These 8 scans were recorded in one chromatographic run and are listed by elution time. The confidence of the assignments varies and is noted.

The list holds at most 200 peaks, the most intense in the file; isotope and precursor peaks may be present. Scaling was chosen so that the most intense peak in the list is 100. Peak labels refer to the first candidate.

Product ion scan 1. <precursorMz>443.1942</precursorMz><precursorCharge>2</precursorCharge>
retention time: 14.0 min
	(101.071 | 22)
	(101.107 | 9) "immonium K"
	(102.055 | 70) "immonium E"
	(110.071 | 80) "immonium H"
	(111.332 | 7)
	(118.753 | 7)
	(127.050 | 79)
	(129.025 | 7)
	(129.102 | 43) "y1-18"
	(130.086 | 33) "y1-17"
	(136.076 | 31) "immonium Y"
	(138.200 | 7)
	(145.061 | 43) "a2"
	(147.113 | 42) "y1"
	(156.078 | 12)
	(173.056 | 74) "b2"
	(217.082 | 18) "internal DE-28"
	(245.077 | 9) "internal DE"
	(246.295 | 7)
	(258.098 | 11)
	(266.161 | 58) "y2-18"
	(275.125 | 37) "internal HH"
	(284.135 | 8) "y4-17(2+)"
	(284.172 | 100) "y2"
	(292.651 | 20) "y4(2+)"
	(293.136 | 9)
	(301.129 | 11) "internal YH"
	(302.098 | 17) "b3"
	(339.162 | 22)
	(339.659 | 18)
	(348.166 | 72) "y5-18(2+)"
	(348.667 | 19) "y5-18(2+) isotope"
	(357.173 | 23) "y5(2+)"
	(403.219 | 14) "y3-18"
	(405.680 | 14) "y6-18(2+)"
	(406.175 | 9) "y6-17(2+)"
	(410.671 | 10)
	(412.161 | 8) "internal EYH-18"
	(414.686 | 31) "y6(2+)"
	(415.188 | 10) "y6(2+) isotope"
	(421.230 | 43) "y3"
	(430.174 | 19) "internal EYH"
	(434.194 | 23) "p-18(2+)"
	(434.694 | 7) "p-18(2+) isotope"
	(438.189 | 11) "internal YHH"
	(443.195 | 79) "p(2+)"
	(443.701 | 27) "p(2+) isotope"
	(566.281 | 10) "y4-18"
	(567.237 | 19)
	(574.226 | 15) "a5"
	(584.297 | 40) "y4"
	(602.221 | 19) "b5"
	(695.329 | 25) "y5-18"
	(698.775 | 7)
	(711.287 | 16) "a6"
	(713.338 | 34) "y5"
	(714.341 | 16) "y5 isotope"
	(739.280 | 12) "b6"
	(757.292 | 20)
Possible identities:
1) GDEYHHK - 95%
Explained intensity: 83%

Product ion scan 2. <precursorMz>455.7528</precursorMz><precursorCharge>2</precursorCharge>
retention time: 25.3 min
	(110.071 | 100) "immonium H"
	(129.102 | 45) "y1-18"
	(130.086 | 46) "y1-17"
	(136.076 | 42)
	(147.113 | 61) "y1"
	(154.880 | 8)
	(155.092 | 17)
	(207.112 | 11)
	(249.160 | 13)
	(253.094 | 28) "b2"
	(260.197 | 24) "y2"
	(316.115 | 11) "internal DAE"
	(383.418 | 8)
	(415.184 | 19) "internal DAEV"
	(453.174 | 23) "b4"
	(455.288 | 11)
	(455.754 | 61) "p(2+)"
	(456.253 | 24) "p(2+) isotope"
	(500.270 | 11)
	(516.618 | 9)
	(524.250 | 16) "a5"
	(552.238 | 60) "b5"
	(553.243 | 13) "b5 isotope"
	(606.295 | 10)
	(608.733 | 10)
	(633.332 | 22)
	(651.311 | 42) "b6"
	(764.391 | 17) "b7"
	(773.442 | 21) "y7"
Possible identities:
1) HDAEVVLK - 95%
Explained intensity: 78%
Taxon: Ramazzottius varieornatus

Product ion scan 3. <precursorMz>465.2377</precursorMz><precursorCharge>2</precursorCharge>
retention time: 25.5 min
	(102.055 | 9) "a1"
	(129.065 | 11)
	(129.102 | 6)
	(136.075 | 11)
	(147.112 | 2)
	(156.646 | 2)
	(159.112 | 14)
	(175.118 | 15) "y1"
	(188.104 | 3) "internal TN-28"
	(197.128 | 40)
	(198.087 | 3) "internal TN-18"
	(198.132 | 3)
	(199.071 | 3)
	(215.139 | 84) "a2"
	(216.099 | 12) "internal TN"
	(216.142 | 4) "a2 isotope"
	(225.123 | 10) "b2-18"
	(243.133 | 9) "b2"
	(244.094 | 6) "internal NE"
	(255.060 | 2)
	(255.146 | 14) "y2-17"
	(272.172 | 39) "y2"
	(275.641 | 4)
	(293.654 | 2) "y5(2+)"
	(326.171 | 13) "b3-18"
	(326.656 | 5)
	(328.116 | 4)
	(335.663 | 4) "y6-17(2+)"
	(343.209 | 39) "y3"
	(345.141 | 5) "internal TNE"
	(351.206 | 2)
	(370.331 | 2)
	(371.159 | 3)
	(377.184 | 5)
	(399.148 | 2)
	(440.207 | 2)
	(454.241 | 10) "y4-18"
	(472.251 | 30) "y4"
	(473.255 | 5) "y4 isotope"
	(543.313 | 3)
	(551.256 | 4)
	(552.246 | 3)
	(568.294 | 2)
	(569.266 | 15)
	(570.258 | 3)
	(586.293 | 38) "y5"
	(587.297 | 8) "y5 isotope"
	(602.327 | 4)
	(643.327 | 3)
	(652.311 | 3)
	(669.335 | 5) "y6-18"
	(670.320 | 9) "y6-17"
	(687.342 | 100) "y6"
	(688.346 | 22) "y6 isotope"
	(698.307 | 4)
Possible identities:
1) EITNEAPR - 98%
Explained intensity: 75%
Taxon: Ramazzottius varieornatus

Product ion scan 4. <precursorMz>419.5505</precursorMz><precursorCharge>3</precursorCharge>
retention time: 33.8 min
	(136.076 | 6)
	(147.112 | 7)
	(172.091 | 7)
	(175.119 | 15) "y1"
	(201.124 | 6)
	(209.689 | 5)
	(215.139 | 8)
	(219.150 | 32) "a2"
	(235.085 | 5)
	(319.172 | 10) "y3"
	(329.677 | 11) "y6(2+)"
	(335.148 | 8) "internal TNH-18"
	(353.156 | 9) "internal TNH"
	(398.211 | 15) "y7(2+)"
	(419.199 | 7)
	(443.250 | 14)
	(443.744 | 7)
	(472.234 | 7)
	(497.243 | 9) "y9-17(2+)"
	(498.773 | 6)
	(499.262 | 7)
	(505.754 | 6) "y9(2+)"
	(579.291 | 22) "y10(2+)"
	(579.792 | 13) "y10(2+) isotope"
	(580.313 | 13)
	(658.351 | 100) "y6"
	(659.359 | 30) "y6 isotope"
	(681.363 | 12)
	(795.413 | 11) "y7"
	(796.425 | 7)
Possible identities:
1) VFTNHPLEGSR - 90%
Explained intensity: 70%
Taxon: Ramazzottius varieornatus

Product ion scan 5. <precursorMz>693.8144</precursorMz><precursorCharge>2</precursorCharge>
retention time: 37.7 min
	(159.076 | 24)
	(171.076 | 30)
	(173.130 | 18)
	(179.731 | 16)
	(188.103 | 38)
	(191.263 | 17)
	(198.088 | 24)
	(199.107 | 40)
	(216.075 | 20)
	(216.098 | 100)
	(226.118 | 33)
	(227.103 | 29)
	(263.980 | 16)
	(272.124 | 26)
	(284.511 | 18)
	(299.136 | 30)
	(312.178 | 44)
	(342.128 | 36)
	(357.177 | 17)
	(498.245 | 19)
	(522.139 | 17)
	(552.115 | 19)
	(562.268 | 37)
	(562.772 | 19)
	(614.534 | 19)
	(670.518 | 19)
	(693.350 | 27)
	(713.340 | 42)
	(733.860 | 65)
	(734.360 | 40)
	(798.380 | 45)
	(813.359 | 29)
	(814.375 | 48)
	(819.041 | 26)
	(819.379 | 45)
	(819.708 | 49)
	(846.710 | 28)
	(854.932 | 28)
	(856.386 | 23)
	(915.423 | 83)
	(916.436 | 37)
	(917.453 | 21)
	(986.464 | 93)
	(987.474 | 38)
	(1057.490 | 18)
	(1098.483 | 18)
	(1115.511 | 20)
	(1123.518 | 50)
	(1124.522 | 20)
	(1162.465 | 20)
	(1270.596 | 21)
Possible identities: no confident match

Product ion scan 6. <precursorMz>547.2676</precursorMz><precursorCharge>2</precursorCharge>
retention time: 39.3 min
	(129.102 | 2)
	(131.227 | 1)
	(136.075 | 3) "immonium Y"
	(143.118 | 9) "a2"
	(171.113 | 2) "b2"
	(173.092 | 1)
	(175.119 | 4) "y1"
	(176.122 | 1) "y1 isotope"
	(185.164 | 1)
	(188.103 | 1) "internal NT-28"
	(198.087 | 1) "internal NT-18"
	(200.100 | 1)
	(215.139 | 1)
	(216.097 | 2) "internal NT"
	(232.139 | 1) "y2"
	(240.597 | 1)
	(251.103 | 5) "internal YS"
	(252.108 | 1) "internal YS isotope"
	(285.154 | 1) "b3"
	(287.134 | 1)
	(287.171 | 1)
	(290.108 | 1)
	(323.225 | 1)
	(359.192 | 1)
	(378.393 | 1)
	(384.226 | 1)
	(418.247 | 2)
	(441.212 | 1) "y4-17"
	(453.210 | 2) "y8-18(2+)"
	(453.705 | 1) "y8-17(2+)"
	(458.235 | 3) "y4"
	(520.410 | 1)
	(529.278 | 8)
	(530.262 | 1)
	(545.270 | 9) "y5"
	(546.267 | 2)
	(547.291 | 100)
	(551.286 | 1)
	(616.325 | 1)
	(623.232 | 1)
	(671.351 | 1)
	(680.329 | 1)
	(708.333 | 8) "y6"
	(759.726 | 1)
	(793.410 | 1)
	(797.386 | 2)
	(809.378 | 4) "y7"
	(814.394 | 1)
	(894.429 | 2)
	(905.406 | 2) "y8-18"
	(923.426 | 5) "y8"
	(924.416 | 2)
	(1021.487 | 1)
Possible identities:
1) GINTYSPEGR - 99%
Explained intensity: 32%

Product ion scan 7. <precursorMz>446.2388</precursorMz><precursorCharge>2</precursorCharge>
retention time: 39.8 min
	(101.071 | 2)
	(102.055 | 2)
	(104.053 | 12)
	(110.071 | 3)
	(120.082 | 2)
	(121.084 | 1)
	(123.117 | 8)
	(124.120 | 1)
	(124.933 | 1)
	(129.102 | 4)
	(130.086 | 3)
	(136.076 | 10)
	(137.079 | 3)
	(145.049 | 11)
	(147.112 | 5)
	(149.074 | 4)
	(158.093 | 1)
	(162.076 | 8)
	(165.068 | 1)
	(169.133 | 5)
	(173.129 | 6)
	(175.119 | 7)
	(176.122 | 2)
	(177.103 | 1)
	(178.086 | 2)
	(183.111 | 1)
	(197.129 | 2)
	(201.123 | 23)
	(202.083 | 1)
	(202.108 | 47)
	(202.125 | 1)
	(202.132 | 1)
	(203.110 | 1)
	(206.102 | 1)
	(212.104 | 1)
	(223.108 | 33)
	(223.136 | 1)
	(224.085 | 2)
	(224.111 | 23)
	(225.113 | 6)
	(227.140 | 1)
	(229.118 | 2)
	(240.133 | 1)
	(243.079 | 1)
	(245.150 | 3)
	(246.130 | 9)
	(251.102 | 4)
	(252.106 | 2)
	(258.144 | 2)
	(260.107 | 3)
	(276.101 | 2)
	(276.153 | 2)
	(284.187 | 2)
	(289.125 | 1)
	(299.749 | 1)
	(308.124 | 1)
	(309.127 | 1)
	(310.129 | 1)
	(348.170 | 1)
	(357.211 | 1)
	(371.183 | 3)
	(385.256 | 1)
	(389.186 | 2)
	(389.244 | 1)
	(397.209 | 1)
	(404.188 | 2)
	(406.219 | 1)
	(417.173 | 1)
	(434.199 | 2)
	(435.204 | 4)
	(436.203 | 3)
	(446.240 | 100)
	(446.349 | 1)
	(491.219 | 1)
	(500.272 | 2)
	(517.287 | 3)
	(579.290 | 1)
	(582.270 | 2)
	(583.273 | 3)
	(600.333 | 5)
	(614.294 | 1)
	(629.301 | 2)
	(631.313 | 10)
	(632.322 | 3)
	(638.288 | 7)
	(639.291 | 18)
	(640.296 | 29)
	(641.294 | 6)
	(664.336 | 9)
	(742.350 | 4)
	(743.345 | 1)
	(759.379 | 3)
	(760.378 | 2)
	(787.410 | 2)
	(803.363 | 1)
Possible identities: no reliable match

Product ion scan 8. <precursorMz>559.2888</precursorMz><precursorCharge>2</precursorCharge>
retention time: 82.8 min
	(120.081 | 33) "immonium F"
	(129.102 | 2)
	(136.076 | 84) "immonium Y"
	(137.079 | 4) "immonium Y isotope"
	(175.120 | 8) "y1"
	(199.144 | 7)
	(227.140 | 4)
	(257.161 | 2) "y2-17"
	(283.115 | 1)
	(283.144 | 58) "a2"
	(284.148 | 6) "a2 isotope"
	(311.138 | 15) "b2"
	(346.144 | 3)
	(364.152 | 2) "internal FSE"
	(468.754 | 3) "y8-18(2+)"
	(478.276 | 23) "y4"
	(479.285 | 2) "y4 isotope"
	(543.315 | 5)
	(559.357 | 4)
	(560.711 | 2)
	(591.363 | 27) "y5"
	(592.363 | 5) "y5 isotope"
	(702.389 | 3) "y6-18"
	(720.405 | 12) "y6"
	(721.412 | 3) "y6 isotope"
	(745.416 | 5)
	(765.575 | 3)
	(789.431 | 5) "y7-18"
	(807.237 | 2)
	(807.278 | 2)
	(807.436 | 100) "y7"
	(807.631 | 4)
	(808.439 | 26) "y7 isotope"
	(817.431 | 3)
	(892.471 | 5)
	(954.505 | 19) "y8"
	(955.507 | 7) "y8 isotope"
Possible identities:
1) YFSEIGFVR - 99%
Explained intensity: 89%
Taxon: Ramazzottius varieornatus

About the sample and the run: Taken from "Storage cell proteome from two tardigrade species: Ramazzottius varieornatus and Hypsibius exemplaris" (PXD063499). Organisms in this study: Ramazzottius varieornatus and Hypsibius exemplaris. Two tardigrade species with different desiccation tolerance were compared by proteomics of their isolated storage cells, aiming to identify protein differences that could explain the tolerance disparity. Storage cells were isolated from starved adult animals of each species. Sample conditions: material: storage cells; treatment: starved 48 h. The digesting enzyme was trypsin. Instrument = Orbitrap Exploris 480; fragmentation = HCD.